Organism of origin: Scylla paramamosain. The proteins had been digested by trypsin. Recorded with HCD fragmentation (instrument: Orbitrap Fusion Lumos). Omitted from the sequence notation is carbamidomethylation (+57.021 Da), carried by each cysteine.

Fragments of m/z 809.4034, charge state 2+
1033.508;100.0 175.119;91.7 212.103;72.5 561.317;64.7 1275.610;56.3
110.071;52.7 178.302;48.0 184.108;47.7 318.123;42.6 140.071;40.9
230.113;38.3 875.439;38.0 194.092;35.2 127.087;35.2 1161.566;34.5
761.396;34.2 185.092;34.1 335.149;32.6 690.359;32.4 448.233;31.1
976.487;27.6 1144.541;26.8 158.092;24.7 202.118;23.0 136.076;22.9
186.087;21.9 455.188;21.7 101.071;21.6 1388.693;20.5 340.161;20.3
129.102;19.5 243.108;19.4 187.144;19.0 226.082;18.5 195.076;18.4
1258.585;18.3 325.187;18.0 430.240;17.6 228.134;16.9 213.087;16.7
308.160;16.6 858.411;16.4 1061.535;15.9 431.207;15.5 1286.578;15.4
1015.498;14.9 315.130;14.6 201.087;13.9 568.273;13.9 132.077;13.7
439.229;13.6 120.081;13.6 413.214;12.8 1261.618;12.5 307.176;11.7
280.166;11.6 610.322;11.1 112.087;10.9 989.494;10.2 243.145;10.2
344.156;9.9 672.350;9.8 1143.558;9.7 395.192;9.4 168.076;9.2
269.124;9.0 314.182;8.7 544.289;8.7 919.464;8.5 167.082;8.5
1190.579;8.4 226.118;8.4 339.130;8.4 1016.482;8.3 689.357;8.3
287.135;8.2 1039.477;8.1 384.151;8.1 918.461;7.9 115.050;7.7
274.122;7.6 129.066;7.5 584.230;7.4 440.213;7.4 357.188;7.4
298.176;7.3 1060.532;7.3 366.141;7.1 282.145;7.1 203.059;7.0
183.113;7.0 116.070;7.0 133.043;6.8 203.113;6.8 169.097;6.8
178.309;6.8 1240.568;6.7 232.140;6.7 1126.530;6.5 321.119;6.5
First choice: QTINQGTNAELLCR 0.99
Chemical formula: C65H112N22O24S
Calculated monoisotopic mass: 1616.7941 Da
Mass error: -1.1 ppm
Bonds covered: 12 of 13
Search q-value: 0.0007
Protein match: Basement membrane-specific heparan sulfate proteoglycan core protein (O3P69_003490, A0AAW0UMJ9)
Fragment ions: 101.071 [a1] | 112.087 [immonium R-NH3] | 133.043 [immonium C(cam)] | 158.092 [y1-NH3] | 175.119 [y1] | 186.087 [QG internal] | 201.087 [AE internal] | 202.118 [a2] | 212.103 [b2-H2O] | 213.087 [b2-NH3] | 228.134 [IN internal] | 230.113 [b2] | 243.108 [NQ internal] | 269.124 [QGT-H2O internal] | 274.122 [LC internal] | 287.135 [QGT internal] | 315.130 [NAE internal] | 318.123 [y2-NH3] | 325.187 [b3-H2O] | 335.149 [y2] | 344.156 [GTNA internal] | 413.214 [INQG internal] | 431.207 [y3-NH3] | 439.229 [b4-H2O] | 440.213 [b4-NH3] | 448.233 [y3] | 544.289 [y4-NH3] | 561.317 [y4] | 568.273 [b5-NH3] | 672.350 [y5-H2O] | 690.359 [y5] | 761.396 [y6] | 858.411 [y7-NH3] | 875.439 [y7] | 976.487 [y8] | 1015.498 [y9-H2O] | 1016.482 [y9-NH3] | 1033.508 [y9] | 1039.477 [b10-H2O] | 1143.558 [y10-H2O] | 1144.541 [y10-NH3] | 1161.566 [y10] | 1258.585 [y11-NH3] | 1275.610 [y11] | 1388.693 [y12]